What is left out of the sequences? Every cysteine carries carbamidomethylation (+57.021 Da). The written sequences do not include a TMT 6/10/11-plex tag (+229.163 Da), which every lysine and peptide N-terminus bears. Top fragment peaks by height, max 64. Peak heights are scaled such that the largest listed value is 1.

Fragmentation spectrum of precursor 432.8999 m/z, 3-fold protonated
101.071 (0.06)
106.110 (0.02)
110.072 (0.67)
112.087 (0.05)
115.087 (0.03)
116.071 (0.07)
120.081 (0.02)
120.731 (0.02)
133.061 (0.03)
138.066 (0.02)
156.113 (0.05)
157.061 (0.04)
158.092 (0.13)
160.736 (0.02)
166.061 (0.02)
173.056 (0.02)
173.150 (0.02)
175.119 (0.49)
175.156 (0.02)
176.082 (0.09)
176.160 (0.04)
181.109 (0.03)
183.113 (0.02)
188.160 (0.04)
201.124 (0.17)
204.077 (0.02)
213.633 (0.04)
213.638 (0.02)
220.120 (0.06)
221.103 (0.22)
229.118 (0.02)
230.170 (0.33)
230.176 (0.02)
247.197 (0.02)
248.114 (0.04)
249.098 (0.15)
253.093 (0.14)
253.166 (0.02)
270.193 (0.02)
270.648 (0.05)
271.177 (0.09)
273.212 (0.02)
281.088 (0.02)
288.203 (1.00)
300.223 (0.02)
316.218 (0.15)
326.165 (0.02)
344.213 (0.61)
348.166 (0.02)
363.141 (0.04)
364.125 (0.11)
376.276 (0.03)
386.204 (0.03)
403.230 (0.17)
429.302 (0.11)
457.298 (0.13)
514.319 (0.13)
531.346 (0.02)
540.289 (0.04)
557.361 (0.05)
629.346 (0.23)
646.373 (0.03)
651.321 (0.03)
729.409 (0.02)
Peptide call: NLGDQHDIR (firm)
Theoretical neutral mass: 1295.6785 Da
Error: -0.5 ppm
Organism: Drosophila melanogaster
Observed mass: 1295.678 Da
Assignments: 101.071 is imm. Q | 110.072 is imm. H | 112.087 is imm. R-NH3 | 158.092 is y1-NH3 | 173.056 is internal GD | 175.119 is y1 | 201.124 is internal DI-CO | 229.118 is internal DI | 230.170 is whole tag | 253.093 is internal HD | 270.193 is y2-H2O | 270.648 is y4++ | 271.177 is y2-NH3 | 288.203 is y2 | 316.218 is a1 | 326.165 is y5-NH3++ | 344.213 is b1 | 386.204 is y3-NH3 | 403.230 is y3 | 429.302 is a2 | 457.298 is b2 | 514.319 is b3 | 540.289 is y4 | 629.346 is b4 | 651.321 is y5-NH3

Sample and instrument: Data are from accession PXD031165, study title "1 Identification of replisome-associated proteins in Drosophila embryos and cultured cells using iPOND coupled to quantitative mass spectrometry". The sample was prepared from Drosophila melanogaster. The peptides result from digestion with trypsin. Frag. method: HCD.